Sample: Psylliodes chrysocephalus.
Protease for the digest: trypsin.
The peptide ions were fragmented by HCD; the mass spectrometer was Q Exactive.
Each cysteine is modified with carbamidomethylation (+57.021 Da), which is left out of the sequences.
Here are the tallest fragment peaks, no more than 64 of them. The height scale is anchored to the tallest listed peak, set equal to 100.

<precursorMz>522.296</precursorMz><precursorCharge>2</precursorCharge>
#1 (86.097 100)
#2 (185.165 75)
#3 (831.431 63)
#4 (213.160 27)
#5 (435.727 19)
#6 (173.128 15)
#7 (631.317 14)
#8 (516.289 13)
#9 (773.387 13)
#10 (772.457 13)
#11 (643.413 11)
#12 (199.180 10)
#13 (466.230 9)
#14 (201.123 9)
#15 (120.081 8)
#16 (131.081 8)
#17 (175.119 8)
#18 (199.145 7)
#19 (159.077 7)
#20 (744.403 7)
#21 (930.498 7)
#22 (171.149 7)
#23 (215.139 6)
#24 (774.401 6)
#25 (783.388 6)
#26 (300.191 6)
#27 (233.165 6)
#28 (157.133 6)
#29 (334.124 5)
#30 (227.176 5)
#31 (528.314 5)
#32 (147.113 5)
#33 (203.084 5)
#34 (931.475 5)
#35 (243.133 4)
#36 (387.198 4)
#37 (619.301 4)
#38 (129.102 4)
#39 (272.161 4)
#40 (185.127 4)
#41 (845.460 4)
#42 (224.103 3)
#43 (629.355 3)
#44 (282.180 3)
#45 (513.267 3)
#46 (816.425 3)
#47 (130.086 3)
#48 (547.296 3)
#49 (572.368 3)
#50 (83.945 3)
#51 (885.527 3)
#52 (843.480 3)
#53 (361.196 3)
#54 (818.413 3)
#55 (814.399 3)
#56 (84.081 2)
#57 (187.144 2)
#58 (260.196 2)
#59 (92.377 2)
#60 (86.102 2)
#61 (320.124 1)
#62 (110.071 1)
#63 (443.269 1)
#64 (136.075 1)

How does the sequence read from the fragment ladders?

For precursor m/z 522.296 and charge 2+: neutral mass 1042.577 Da.

y-ion ladder, read starting at the C-terminus, from H2O plus a proton (19.018):
y1 175.119: +156.101 = R
y ion 516.289: +341.170 = a gap, not read here
y ion 631.317: +115.028 = D
y ion 744.403: +113.086 = L/I
y ion 831.431: +87.028 = S
y ion 930.498: +99.067 = V
Intact peptide (MH+) less the final y ion: 113.09 = L/I

b series, read from the N-terminus, starting from a proton (1.007):
b2 213.160: +212.153 = a gap that fits L/I + V (order open)
b3 300.191: +87.031 = S

Together the steps give LVSLD[gap 341.170]R, with each open stretch written as its mass. Mass does not tell L from I, so L stands for either.

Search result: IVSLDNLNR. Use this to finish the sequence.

Gap 341.170 -> NLN (341.170)
Whole peptide: calculated 1042.577 Da, measured 1042.577.

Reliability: 99%
Matched peaks: 86.097 (Imm-L/I), 185.165 (a2), 831.431 (y7), 213.160 (b2), 173.128 (int(SL-CO)), 631.317 (y5), 516.289 (y4), 201.123 (int(SL)), 175.119 (y1), 744.403 (y6), 930.498 (y8), 300.191 (b3), 282.180 (b3-H2O), 814.399 (y7-NH3)